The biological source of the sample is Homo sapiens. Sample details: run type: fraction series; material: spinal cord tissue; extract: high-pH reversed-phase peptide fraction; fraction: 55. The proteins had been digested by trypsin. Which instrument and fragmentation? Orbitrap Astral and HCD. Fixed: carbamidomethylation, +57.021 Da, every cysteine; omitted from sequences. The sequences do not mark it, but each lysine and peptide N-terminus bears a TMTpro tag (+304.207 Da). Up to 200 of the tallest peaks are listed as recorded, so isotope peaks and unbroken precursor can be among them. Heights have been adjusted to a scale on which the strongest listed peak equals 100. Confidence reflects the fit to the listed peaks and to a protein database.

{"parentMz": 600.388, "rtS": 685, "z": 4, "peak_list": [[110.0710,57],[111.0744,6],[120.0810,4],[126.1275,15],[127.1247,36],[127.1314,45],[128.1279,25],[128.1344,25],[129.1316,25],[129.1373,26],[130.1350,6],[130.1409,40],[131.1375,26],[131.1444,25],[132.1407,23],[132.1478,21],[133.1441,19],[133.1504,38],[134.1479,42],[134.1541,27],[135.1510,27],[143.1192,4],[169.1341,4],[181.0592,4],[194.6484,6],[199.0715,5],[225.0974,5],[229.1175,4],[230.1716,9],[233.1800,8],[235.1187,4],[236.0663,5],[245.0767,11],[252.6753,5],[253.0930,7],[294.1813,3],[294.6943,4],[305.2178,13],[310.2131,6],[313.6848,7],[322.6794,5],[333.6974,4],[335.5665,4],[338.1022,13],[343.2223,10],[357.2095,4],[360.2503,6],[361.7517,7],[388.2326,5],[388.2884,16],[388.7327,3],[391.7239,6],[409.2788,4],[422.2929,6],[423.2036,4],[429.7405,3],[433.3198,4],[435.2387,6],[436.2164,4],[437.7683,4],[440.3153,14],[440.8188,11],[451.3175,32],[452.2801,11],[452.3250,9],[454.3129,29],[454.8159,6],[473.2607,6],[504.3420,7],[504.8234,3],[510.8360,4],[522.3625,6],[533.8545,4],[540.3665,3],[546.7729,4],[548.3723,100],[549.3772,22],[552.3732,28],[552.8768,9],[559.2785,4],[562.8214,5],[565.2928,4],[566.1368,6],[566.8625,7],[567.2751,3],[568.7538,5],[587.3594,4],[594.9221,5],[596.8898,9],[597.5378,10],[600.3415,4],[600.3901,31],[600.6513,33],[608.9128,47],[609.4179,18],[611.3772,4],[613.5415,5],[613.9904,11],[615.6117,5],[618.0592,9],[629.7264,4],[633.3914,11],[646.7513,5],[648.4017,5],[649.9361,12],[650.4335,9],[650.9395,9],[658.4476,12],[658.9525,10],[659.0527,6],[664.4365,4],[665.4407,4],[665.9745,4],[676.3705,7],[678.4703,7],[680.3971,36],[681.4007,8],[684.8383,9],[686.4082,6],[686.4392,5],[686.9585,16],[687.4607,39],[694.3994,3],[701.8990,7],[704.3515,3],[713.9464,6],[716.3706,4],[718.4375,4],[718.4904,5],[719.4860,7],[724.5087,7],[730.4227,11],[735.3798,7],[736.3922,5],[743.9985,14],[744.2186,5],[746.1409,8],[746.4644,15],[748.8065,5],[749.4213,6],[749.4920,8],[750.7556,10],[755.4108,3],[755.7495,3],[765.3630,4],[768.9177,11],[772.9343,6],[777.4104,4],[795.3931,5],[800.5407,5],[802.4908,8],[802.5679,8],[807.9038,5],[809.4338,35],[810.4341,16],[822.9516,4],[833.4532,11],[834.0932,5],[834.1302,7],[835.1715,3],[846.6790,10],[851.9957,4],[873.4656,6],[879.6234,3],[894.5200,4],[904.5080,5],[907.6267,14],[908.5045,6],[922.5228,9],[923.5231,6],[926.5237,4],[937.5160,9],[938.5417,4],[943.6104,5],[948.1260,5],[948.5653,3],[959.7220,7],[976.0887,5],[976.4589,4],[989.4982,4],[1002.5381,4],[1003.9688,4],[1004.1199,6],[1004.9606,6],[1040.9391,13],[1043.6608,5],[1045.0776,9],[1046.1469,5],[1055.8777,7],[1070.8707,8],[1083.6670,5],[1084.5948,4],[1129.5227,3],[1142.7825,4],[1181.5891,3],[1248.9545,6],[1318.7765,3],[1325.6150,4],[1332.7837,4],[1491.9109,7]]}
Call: KGIPVLVGLLDHPK
Match confidence: confident
Explained intensity: 50% | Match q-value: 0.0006 | Taxon: Homo sapiens | Termini: one end was not made by the enzyme | Order not fixed by the main ion series: K1-I3, P4-V5, L9-D11
Fragment ions:
- y1, 451.3175
- y2, 548.3723
- y3^2, 343.2223
- y9^2, 648.4017
- y11, 1491.9109
- y11^2, 746.4644
- b3, 907.6267
- b3^2, 454.3129
- b5^2, 552.3732
- b6^2, 608.9128
- b7^2, 658.4476
- b8^2, 686.9585
- y4-18^2, 391.7239
- b7-17^2, 649.9361
- a3, 879.6234
- precursor^4, 600.3901
- int IPV, 310.2131
- int PVLV, 409.2788
- imm H, 110.0710
- reporter, 126.1275
- reporter, 127.1247
- reporter, 127.1314
- reporter, 128.1279
- reporter, 128.1344
- reporter, 129.1316
- reporter, 129.1373
- reporter, 130.1350
- reporter, 130.1409
- reporter, 131.1375
- reporter, 131.1444
- reporter, 132.1407
- reporter, 132.1478
- reporter, 133.1441
- reporter, 133.1504
- reporter, 134.1479
- reporter, 134.1541
- reporter, 135.1510
- imm H+i, 111.0744
- y1+i, 452.3250
- b3^2+i, 454.8159
- y2+i, 549.3772
- b5^2+i, 552.8768
- b6^2+i, 609.4179
- b7-17^2+i, 650.4335
- b7-17^2+2i, 650.9395
- b7^2+i, 658.9525